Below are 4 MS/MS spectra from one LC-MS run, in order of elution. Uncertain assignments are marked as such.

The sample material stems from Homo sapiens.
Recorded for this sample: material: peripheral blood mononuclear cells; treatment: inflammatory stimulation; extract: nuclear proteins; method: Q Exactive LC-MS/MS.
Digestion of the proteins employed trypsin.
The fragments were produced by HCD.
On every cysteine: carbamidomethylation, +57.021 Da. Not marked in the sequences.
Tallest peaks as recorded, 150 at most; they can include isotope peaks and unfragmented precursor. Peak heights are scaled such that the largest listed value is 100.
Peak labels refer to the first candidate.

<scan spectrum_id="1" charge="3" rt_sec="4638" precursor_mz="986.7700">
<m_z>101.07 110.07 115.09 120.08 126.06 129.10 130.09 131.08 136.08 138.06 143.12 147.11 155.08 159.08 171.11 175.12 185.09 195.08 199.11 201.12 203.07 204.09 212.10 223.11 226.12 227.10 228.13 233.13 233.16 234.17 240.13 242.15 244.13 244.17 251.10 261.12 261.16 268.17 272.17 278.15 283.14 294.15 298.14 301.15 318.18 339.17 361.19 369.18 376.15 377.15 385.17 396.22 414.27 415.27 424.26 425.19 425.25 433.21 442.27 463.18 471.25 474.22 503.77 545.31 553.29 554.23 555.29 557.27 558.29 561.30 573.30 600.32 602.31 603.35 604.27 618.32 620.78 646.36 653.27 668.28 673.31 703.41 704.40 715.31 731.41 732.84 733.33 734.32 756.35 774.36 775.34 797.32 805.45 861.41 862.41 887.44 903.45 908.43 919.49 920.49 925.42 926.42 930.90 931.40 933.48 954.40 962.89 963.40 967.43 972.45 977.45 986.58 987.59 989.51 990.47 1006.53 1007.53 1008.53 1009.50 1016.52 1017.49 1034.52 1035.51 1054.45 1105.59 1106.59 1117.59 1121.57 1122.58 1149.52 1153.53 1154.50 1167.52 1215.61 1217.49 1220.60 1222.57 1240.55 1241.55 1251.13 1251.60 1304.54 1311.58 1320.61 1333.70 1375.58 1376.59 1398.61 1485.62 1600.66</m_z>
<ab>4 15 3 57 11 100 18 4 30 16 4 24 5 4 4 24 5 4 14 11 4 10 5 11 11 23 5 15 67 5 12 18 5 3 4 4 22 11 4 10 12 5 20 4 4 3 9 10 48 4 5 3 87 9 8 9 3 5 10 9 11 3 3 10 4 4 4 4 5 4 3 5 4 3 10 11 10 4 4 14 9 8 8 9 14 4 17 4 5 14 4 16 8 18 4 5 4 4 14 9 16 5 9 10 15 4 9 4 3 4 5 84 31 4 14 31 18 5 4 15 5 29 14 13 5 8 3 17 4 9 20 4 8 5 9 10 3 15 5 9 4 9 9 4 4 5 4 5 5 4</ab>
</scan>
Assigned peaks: {"147.11": "y1+ +K", "294.15": "y2+ +M[+15.9949]", "425.19": "y3+ +M", "554.23": "y4+ +E", "668.28": "y5+ +N", "797.32": "y6+ +E", "925.42": "y7+ +K", "1054.45": "y8+ +E", "1217.49": "y9+ +Y", "1304.54": "y10+ +S", "1375.58": "y11+ +A", "775.34": "y13++ +SS", "962.89": "y16++ +PYD", "261.16": "b2+ +FL", "318.18": "b3+ +G", "433.21": "b4+ +D", "561.30": "b5+ +K", "618.32": "b6+ +G", "731.41": "b7+ +L", "933.48": "b9+ +SD", "1034.52": "b10+ +T", "129.10": "y1-H2O+", "130.09": "y1-NH3+", "361.19": "y3-CH4SO+", "604.27": "y5-CH4SO+", "861.41": "y7-CH4SO+", "1240.55": "y10-CH4SO+", "1311.58": "y11-CH4SO+", "1398.61": "y12-CH4SO+", "930.90": "y16-CH4SO++", "954.40": "y16-NH3++", "600.32": "b6-H2O+", "301.15": "b6-NH3++", "1016.52": "b10-H2O+", "1017.49": "b10-NH3+", "233.16": "a2+", "703.41": "a7+", "376.15": "internal-PYD", "120.08": "imm. F", "136.08": "imm. Y", "234.17": "a2+ iso1", "377.15": "internal-PYD iso1", "926.42": "y7+ iso1", "931.40": "y16-CH4SO++ iso1", "963.40": "y16++ iso1", "1241.55": "y10-CH4SO+ iso1", "1376.59": "y11+ iso1"}
Ranking: {"FLGDKGLSDTPYDSSASYEKENEMM[+15.9949]K": 0.60, "FLGDKGLSDTPYDSSASYEKENEM[+15.9949]MK": 0.40}
Same sequence; the site is what is uncertain.

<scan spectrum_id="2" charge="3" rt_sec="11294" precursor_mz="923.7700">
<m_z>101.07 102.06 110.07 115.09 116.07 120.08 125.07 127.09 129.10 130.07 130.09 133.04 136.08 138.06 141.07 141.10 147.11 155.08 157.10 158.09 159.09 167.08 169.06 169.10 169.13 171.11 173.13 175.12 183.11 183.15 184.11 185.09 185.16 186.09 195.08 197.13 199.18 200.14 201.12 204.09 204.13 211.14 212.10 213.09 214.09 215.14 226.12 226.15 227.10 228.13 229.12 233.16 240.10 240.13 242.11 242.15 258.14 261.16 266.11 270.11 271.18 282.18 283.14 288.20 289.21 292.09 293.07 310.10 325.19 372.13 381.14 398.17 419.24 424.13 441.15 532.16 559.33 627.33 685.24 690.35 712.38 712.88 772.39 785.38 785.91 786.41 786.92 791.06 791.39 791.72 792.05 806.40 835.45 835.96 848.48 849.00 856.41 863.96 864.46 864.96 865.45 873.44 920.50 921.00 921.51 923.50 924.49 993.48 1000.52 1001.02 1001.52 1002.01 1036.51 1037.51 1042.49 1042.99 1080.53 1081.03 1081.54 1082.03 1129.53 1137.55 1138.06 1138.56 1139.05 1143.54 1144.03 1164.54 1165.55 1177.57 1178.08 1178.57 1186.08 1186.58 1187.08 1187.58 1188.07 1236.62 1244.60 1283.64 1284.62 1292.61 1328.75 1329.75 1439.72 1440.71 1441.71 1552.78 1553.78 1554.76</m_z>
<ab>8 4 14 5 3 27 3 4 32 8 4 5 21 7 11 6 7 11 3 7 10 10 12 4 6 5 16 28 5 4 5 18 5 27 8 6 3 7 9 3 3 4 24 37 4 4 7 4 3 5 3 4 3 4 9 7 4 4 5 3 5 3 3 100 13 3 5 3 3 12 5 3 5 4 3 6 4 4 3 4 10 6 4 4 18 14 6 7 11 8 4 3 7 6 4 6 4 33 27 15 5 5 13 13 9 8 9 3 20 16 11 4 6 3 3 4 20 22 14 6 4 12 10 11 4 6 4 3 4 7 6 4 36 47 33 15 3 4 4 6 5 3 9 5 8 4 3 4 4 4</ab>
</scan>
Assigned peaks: {"175.12": "y1+ +R", "288.20": "y2+ +L", "559.33": "y4+ +RD", "627.33": "y10++", "712.38": "y12++ +GL", "785.91": "y13++ +F", "835.45": "y14++ +V", "863.96": "y15++ +G", "920.50": "y16++ +L", "1000.52": "y17++ +C", "1080.53": "y18++ +C", "1137.55": "y19++ +N", "1186.08": "y20++ +P", "186.09": "b2+ +AN", "283.14": "b3+ +P", "398.17": "b4+ +D", "271.18": "y2-NH3+", "772.39": "y6-NH3+", "873.44": "y7-NH3+", "1036.51": "y8-NH3+", "1236.62": "y10-NH3+", "1177.57": "y20-NH3++", "169.06": "b2-NH3+", "266.11": "b3-NH3+", "381.14": "b4-NH3+", "158.09": "a2+", "129.10": "internal-GV-CO", "157.10": "internal-GV", "171.11": "internal-LG", "173.13": "internal-LS-CO", "183.11": "internal-LS-H2O", "184.11": "internal-NP-CO", "185.09": "internal-PD-CO", "201.12": "internal-LS", "212.10": "internal-NP", "213.09": "internal-PD", "229.12": "internal-DL", "240.13": "internal-GLS-H2O", "258.14": "internal-GLS", "372.13": "internal-PNC", "532.16": "internal-PNCC", "102.06": "imm. E", "120.08": "imm. F", "133.04": "imm. C(cam)", "136.08": "imm. Y", "214.09": "internal-PD iso1", "289.21": "y2+ iso1", "712.88": "y12++ iso1", "786.41": "y13++ iso1", "835.96": "y14++ iso1", "864.46": "y15++ iso1", "864.96": "y15++ iso2", "921.00": "y16++ iso1", "921.51": "y16++ iso2", "1001.02": "y17++ iso1", "1001.52": "y17++ iso2", "1002.01": "y17++ iso3", "1037.51": "y8-NH3+ iso1", "1081.03": "y18++ iso1", "1081.54": "y18++ iso2", "1082.03": "y18++ iso3", "1138.06": "y19++ iso1", "1138.56": "y19++ iso2", "1178.08": "y20-NH3++ iso1", "1186.58": "y20++ iso1", "1187.08": "y20++ iso2", "1187.58": "y20++ iso3"}
Ranking: {"ANPDPNCCLGVFGLSLYTTERDLR as its M+1 isotope": 0.50, "AN[+0.9840]PDPNCCLGVFGLSLYTTERDLR": 0.35}

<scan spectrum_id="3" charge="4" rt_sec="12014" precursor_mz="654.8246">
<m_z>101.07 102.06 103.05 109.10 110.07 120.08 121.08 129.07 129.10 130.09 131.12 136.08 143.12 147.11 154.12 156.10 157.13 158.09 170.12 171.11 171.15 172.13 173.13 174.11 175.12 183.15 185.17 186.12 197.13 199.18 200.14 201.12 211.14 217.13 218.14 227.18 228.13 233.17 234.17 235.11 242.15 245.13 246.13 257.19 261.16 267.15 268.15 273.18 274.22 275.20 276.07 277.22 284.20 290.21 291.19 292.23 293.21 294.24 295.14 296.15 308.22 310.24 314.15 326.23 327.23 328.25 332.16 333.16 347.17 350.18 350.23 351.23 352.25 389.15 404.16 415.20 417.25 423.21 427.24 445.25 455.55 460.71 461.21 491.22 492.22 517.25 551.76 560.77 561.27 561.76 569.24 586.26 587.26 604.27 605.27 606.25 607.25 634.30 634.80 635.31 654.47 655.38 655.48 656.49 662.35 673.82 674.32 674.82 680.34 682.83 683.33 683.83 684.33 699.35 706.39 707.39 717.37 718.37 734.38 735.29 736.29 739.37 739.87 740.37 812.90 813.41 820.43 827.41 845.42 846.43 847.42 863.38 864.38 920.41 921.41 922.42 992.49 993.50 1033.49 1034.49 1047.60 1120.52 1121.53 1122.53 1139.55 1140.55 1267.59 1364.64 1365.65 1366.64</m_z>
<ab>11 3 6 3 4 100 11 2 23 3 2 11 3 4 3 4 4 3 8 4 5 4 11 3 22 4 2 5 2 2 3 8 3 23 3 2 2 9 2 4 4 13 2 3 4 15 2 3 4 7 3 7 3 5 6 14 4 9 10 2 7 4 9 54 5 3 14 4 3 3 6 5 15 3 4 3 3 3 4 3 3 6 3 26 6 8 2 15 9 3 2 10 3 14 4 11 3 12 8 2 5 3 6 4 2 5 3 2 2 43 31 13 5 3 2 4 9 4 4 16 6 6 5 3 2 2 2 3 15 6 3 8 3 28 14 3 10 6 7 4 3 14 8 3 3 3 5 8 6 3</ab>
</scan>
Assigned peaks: {"175.12": "y1+ +R", "347.17": "y3+ +GD", "491.22": "y5+ +GS", "606.25": "y6+ +D", "735.29": "y7+ +E", "863.38": "y8+ +K", "920.41": "y9+ +G", "460.71": "y9++", "1033.49": "y10+ +L", "1120.52": "y11+ +S", "560.77": "y11++", "1267.59": "y12+ +F", "634.30": "y12++", "1364.64": "y13+ +P", "682.83": "y13++", "455.55": "y13+++", "739.37": "y14++ +L", "812.90": "y15++ +F", "404.16": "b3+ +KCD", "517.25": "b4+ +I", "604.27": "b5+ +S", "717.37": "b6+ +L", "845.42": "b7+ +Q", "992.49": "b8+ +F", "1139.55": "b9+ +F", "158.09": "y1-NH3+", "551.76": "y11-H2O++", "673.82": "y13-H2O++", "586.26": "b5-H2O+", "699.35": "b6-H2O+", "350.18": "b6-H2O++", "827.41": "b7-H2O+", "143.12": "internal-LG-CO", "171.11": "internal-LG", "173.13": "internal-IS-CO", "183.15": "internal-LP-CO", "186.12": "internal-GK", "201.12": "internal-IS", "211.14": "internal-LP", "217.13": "internal-PF-CO", "233.17": "internal-FL-CO", "235.11": "internal-FS", "242.15": "internal-LQ", "245.13": "internal-PF", "261.16": "internal-FL", "267.15": "internal-FF-CO", "276.07": "internal-CD", "295.14": "internal-FF", "314.15": "internal-PFS-H2O", "332.16": "internal-PFS", "389.15": "internal-CDI", "445.25": "internal-LPFS", "101.07": "imm. Q", "102.06": "imm. E", "120.08": "imm. F", "121.08": "imm. F iso1", "218.14": "internal-PF-CO iso1", "234.17": "internal-FL-CO iso1", "246.13": "internal-PF iso1", "268.15": "internal-FF-CO iso1", "296.15": "internal-FF iso1", "333.16": "internal-PFS iso1", "461.21": "y9++ iso1", "492.22": "y5+ iso1", "561.27": "y11++ iso1", "561.76": "y11++ iso2", "587.26": "b5-H2O+ iso1", "607.25": "y6+ iso1", "634.80": "y12++ iso1", "635.31": "y12++ iso2", "674.32": "y13-H2O++ iso1", "674.82": "y13-H2O++ iso2", "683.33": "y13++ iso1", "683.83": "y13++ iso2", "684.33": "y13++ iso3", "718.37": "b6+ iso1", "736.29": "y7+ iso1", "739.87": "y14++ iso1", "740.37": "y14++ iso2", "813.41": "y15++ iso1", "846.43": "b7+ iso1", "864.38": "y8+ iso1", "921.41": "y9+ iso1", "922.42": "y9+ iso2", "993.50": "b8+ iso1", "1034.49": "y10+ iso1", "1121.53": "y11+ iso1", "1122.53": "y11+ iso2", "1140.55": "b9+ iso1", "1365.65": "y13+ iso1", "1366.64": "y13+ iso2"}
Ranking: {"KCDISLQFFLPFSLGKEDGSGDR": 0.99}

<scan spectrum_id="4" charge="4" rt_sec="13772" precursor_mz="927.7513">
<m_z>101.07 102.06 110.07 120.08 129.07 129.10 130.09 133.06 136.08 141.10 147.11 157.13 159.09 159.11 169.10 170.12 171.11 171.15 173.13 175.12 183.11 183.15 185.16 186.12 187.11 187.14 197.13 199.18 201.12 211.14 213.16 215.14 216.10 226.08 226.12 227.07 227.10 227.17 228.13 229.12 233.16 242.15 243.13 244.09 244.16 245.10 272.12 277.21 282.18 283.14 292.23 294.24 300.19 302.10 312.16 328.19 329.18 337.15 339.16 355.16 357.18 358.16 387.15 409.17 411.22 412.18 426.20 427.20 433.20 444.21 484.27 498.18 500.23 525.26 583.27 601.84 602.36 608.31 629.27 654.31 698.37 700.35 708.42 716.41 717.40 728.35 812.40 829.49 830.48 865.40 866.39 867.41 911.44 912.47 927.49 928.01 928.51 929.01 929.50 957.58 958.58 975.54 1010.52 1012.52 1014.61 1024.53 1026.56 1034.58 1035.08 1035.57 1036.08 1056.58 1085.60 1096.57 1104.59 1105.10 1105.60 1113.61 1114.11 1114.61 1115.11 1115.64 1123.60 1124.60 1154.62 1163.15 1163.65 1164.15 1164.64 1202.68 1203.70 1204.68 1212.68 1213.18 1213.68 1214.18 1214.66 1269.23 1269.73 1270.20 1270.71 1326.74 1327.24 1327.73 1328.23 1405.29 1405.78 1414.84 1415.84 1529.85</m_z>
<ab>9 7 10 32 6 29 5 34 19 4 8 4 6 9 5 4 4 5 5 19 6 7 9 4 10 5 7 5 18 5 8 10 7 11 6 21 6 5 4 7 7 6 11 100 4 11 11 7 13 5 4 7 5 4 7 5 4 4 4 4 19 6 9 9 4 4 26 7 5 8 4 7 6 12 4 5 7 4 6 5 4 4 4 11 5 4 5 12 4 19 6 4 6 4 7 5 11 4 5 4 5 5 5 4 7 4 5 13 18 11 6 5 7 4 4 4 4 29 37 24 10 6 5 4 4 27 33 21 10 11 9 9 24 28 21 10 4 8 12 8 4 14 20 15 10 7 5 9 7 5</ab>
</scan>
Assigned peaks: {"175.12": "y1+ +R", "602.36": "y5+", "716.41": "y6+ +N", "829.49": "y7+ +L", "957.58": "y8+ +K", "1014.61": "y9+ +G", "1202.68": "y11+ +ST", "601.84": "y11++", "1414.84": "y13+ +LV", "1529.85": "y14+ +D", "1034.58": "y19++", "1113.61": "y21++ +GT", "1163.15": "y22++ +V", "1212.68": "y23++ +V", "1269.23": "y24++ +I", "1326.74": "y25++ +D", "244.09": "b2+ +DQ", "357.18": "b3+ +L", "444.21": "b4+ +S", "226.08": "b2-H2O+", "227.07": "b2-NH3+", "339.16": "b3-H2O+", "426.20": "b4-H2O+", "525.26": "b5-H2O+", "216.10": "a2+", "329.18": "a3+", "159.11": "internal-SV-CO", "169.10": "internal-SV-H2O", "173.13": "internal-LS-CO", "183.11": "internal-LS-H2O", "185.16": "internal-VL-CO", "186.12": "internal-GK", "187.11": "internal-SV", "201.12": "internal-LS", "213.16": "internal-VL", "215.14": "internal-LE-CO", "228.13": "internal-LN", "229.12": "internal-DI", "242.15": "internal-QL", "243.13": "internal-LE", "272.12": "internal-N[+0.9840]GV", "282.18": "internal-LSV-H2O", "300.19": "internal-LSV", "302.10": "internal-EN[+0.9840]G", "328.19": "internal-VDI", "358.16": "internal-LEN[+0.9840]", "387.15": "internal-N[+0.9840]GVD", "101.07": "imm. Q", "102.06": "imm. E", "245.10": "b2+ iso1", "427.20": "b4-H2O+ iso1", "958.58": "y8+ iso1", "1035.08": "y19++ iso1", "1035.57": "y19++ iso2", "1036.08": "y19++ iso3", "1114.11": "y21++ iso1", "1114.61": "y21++ iso2", "1115.11": "y21++ iso3", "1163.65": "y22++ iso1", "1164.15": "y22++ iso2", "1164.64": "y22++ iso3", "1203.70": "y11+ iso1", "1213.18": "y23++ iso1", "1213.68": "y23++ iso2", "1214.18": "y23++ iso3", "1269.73": "y24++ iso1", "1327.24": "y25++ iso1", "1327.73": "y25++ iso2", "1328.23": "y25++ iso3", "1415.84": "y13+ iso1"}
Ranking: {"DQLSVLEN[+0.9840]GVDIVVGTPGRLDDLVSTGKLNLSQVR": 0.98}